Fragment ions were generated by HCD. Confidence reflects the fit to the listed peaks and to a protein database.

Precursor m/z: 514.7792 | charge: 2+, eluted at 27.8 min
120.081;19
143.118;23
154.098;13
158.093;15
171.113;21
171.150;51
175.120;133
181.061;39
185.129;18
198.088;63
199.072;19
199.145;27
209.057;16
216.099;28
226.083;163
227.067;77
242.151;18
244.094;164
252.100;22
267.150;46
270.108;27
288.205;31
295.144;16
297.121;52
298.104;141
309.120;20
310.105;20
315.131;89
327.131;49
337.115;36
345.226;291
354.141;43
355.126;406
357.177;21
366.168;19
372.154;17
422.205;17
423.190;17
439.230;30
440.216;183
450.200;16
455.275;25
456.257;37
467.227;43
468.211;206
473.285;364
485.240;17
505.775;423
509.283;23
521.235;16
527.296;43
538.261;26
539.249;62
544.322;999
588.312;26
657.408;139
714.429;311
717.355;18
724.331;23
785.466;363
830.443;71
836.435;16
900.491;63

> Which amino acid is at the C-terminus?
R, that is, arginine.

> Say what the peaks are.
143.118 = int(GL-CO); 158.093 = y1-NH3; 171.113 = int(GL); 175.120 = y1; 185.129 = int(LA); 216.099 = a2; 226.083 = b2-H2O; 227.067 = b2-NH3; 242.151 = int(AGL); 244.094 = b2; 288.205 = y2; 297.121 = b3-H2O; 298.104 = b3-NH3; 315.131 = b3; 345.226 = y3; 354.141 = b4-H2O; 355.126 = b4-NH3; 357.177 = int(DAGL); 372.154 = b4; 455.275 = y4-H2O; 456.257 = y4-NH3; 467.227 = b5-H2O; 468.211 = b5-NH3; 473.285 = y4; 485.240 = b5; 505.775 = parent-H2O²⁺; 527.296 = y5-NH3; 538.261 = b6-H2O; 539.249 = b6-NH3; 544.322 = y5; 657.408 = y6; 714.429 = y7; 724.331 = b8-NH3; 785.466 = y8; 836.435 = b9-H2O; 900.491 = y9

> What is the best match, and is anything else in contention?
QDAGLAQGLR - 99%

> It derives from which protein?
FK506-binding protein-like (FKBPL, Q9UIM3), residues 336 to 345.

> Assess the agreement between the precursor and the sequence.
With a calculated m/z of 514.7778, the error comes to +2.7 ppm.